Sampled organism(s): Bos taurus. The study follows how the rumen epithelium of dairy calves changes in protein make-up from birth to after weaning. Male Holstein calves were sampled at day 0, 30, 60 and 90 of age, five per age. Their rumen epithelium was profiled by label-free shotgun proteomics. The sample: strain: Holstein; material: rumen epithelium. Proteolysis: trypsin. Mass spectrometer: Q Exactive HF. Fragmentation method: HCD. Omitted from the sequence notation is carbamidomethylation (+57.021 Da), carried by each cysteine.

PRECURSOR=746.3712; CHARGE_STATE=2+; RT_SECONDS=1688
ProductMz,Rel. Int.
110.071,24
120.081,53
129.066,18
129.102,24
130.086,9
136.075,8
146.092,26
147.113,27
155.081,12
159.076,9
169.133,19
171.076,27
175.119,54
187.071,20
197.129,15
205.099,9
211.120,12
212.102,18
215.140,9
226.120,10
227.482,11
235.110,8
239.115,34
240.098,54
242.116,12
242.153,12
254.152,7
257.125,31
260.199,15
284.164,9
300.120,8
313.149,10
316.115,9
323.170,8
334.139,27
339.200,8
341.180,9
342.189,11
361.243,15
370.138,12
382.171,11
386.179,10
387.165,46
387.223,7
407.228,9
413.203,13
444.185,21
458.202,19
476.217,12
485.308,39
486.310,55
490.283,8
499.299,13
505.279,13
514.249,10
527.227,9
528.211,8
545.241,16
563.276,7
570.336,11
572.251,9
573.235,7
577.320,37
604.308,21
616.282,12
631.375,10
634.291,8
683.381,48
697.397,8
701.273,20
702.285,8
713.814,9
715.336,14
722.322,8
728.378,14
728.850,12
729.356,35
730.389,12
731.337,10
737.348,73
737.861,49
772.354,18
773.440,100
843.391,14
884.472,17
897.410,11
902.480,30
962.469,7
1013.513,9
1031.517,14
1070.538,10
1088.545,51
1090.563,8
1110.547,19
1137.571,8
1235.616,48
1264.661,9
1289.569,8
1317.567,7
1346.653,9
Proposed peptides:
1) QQFGEEPVSETLK (99%)
Modified residues: none
Theoretical neutral mass: 1490.7253 Da
Precursor mass error: +1.7 ppm
Matched intensity: 43%
Cleavages seen: 10 of 12
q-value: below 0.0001
Precursor neutral mass: 1490.728 Da
Fragment assignments: 120.081 immonium F; 129.102 y1-18; 130.086 y1-17; 147.113 y1; 239.115 b2-18; 240.098 b2-17; 257.125 b2; 260.199 y2; 316.115 GEE internal; 334.139 FGE internal; 361.243 y3; 386.179 b3-18; 387.165 b3-17; 387.223 y7^2; 413.203 EPVS internal; 444.185 b4-17; 490.283 y4; 514.249 PVSET internal; 572.251 b5-18; 573.235 b5-17; 577.320 y5; 737.861 precursor-17^2; 773.440 y7; 884.472 y8-18; 897.410 b8-18; 902.480 y8; 1013.513 y9-18; 1031.517 y9; 1070.538 y10-18; 1088.545 y10; 1235.616 y11; 1346.653 y12-17